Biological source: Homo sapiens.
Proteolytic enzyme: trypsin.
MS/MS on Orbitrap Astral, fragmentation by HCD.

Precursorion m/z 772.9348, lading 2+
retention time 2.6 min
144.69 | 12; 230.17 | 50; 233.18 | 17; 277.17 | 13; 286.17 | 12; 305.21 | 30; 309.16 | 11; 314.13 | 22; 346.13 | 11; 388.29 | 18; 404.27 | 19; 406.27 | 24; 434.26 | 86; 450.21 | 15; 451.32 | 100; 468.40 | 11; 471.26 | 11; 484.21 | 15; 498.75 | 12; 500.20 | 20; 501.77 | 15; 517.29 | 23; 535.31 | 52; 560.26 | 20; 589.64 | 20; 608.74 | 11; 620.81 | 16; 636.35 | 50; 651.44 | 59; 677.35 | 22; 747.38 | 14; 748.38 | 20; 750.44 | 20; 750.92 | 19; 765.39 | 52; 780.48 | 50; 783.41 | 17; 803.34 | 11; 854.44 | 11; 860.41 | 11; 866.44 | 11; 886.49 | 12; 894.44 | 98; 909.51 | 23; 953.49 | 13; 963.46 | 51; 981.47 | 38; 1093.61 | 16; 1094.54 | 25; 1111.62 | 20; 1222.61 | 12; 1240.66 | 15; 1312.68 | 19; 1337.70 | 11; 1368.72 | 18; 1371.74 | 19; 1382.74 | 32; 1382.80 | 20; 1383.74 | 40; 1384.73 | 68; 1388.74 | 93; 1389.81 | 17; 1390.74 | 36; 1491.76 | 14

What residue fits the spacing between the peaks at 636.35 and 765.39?
Observed 129.04, residue mass 129.04, matched to glutamate (E).

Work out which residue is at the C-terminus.
Lysine (K).

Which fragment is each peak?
{"451.32": "y1", "651.44": "y3", "780.48": "y4", "909.51": "y5", "1111.62": "y7", "434.26": "b1", "535.31": "b2", "636.35": "b3", "765.39": "b4", "894.44": "b5", "981.47": "b6", "1094.54": "b7", "1093.61": "y7-H2O", "517.29": "b2-H2O", "747.38": "b4-H2O", "963.46": "b6-H2O", "406.27": "a1", "866.44": "a5", "305.21": "intact tag"}

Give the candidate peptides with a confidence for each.
[+304.2071]-ETTEESIK[+304.2071]
Probability correct: 99%

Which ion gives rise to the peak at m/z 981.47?
The m/z 981.47 peak is b6, meaning the first 6 residues (ETTEES), charge 1+.